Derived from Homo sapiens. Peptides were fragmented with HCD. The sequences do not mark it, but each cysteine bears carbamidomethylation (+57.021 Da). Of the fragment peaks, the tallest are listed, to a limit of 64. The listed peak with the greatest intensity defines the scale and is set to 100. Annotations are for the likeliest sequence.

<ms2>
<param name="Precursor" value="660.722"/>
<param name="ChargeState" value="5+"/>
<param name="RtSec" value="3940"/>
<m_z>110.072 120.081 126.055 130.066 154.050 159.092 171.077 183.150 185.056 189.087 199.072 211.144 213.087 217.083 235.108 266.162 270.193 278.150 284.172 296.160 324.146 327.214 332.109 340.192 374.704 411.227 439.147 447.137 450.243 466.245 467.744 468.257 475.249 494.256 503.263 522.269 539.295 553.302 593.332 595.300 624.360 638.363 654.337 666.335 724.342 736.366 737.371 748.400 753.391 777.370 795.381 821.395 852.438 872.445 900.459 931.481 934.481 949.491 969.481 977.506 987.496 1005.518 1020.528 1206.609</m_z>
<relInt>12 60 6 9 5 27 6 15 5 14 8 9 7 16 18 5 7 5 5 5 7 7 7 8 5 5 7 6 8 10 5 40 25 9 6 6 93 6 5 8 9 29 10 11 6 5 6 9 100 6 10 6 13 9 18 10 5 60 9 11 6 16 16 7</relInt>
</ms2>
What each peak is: 110.072 [immonium H] | 120.081 [immonium F] | 159.092 [immonium W] | 183.150 [int PL-CO] | 189.087 [int SE-CO] | 199.072 [int SE-H2O] | 211.144 [int PL] | 213.087 [int PD] | 217.083 [int SE] | 235.108 [int FS] | 266.162 [y2-H2O] | 270.193 [b2] | 278.150 [int PPT-H2O] | 284.172 [y2] | 296.160 [int PPT] | 324.146 [int HW] | 327.214 [b3] | 332.109 [int SED] | 411.227 [int PLEA] | 447.137 [int SEDD] | 450.243 [y4-H2O] | 466.245 [y8-H2O^2] | 468.257 [y4] | 475.249 [y8^2] | 522.269 [b5-NH3] | 539.295 [b5] | 595.300 [y10-NH3^2] | 638.363 [b6] | 654.337 [y5] | 736.366 [b7-NH3] | 737.371 [y6-H2O] | 753.391 [b7] | 852.438 [y7] | 900.459 [b8] | 931.481 [y8-H2O] | 949.491 [y8] | 969.481 [b9-H2O] | 977.506 [y17^2] | 987.496 [b9] | 1020.528 [y9] | 1206.609 [y10]
Putative peptide: RLGPDVDFSEDDPLEATVHWAPPTWPSHK - 0.99
Mods: none; Intensity explained: 81%; Bond coverage: 15 of 28; From protein: Interleukin-27 receptor subunit alpha (IL27RA, Q6UWB1); Order not fixed by the main ion series: R1-L2, P4-D5, E10-D12, P13-H19, P23-T24, P26-S27, H28-K29